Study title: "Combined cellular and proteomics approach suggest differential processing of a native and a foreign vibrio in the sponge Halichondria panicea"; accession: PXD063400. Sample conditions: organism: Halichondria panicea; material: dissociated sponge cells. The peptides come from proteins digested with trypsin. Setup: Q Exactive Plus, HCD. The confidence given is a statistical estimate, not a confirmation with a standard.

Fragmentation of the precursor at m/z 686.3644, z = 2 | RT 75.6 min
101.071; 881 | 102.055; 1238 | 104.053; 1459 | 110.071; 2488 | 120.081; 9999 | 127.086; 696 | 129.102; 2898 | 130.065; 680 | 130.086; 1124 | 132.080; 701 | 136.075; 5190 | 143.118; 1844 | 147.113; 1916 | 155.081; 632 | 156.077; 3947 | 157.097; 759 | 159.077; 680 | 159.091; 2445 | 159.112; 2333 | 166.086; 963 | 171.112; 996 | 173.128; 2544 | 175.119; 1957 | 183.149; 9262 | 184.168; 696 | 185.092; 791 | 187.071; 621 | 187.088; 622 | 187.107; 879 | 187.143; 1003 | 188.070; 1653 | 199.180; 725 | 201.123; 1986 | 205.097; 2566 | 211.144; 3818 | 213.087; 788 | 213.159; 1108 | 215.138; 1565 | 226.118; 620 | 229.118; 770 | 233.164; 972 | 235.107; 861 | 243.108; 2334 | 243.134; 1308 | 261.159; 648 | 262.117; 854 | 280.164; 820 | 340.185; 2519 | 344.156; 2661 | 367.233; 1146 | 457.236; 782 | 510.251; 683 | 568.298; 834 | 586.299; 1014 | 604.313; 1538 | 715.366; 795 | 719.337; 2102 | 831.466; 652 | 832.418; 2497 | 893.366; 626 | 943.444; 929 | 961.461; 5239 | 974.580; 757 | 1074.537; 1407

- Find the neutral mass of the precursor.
  1370.714 Da [(m/z − 1.00728) × 2].

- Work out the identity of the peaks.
  156.08 y1 +H; 243.11 y2 +S; 344.16 y3 +T; 457.24 y4 +L; 604.31 y5 +F; 719.34 y6 +D; 832.42 y7 +I; 961.46 y8 +E; 1074.54 y9 +I; 586.30 y10(2+) +P; 201.12 b2 +LS; 943.44 y8-18; 280.16 b3-18; 173.13 a2; 340.19 internal-PIE; 568.30 internal-PIEID; 715.37 internal-PIEIDF; 102.06 immonium E; 110.07 immonium H; 120.08 immonium F

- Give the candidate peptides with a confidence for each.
  LSPIEIDFLTSH
Posterior probability: 99%

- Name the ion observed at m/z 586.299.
  m/z 586.299 is identified as y10(2+), representing the last 10 residues (PIEIDFLTSH), charge 2+.